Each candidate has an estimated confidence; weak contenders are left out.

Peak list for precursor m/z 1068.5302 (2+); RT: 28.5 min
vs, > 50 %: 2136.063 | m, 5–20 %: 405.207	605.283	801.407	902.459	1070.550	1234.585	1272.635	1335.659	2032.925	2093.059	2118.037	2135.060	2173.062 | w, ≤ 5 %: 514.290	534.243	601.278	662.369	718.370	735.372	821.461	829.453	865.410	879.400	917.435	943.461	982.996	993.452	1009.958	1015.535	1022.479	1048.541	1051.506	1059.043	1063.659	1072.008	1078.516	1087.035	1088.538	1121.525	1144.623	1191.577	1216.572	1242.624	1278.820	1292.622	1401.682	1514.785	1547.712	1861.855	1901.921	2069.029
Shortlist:
- (carb)-AYKSELEEQLTPVAEETR [low]
- AYK(carb)SELEEQLTPVAEETR [low]
The site of the modification is ambiguous.
Organism: Homo sapiens
Precursor neutral mass: 2135.046 Da
Matched peaks for the leading candidate:
801.407 y7
902.459 y8
1335.659 b11
605.283 y5
1272.635 y11
405.207 y3
1234.585 b10
1015.535 y9
534.243 y4
1401.682 y12
993.452 b8
1514.785 y13
1121.525 b9
735.372 b6
1216.572 b10-H2O

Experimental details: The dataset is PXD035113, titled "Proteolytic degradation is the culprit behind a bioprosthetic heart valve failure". Sample source (organism): Homo sapiens. The digest was prepared with trypsin. Note that the instrument was maXis.